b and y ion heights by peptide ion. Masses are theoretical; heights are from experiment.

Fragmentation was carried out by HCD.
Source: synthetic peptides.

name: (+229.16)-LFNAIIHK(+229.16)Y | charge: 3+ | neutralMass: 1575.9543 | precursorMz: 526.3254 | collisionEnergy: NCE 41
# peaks
338.703; 14 (y3^2)
343.254; 17 (b1)
490.323; 24 (b2)
539.339; 54 (y2)
604.366; 75 (b3)
675.403; 91 (b4)
676.398; 100 (y3)
788.487; 30 (b5)
789.482; 41 (y4)
901.571; 8 (b6)
902.566; 10 (y5)
973.603; 1 (y6)
$$$$

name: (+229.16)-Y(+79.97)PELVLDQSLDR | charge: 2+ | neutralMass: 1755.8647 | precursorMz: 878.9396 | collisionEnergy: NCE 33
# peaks
175.119; 72 (y1)
290.146; 7 (y2)
473.200; 100 (b1)
490.262; 6 (y4)
618.321; 92 (y5)
699.295; 17 (b3)
733.348; 12 (y6)
812.379; 17 (b4)
846.432; 46 (y7)
911.448; 32 (b5)
945.500; 11 (y8)
1024.532; 11 (b6)
1058.584; 7 (y9)
1139.559; 56 (b7)
1187.627; 7 (y10)
1284.679; 73 (y11)
1582.760; 20 (b11)
$$$$

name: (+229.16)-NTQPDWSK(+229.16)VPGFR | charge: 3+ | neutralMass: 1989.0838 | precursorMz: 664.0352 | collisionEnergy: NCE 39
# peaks
175.119; 39 (y1)
322.187; 2 (y2)
344.213; 27 (b1)
379.209; 4 (y3)
445.261; 21 (b2)
466.798; 5 (y6^2)
476.262; 43 (y4)
510.314; 7 (y7^2)
573.319; 41 (b3)
575.330; 11 (y5)
603.353; 100 (y8^2)
660.867; 2 (y9^2)
708.388; 23 (b8^2)
709.393; 23 (y10^2)
757.922; 12 (b9^2)
773.422; 2 (y11^2)
785.399; 39 (b5)
823.946; 4 (y12^2)
834.959; 2 (b11^2)
908.493; 9 (b12^2)
1019.620; 4 (y7)
1205.699; 4 (y8)
1417.779; 4 (y10)
$$$$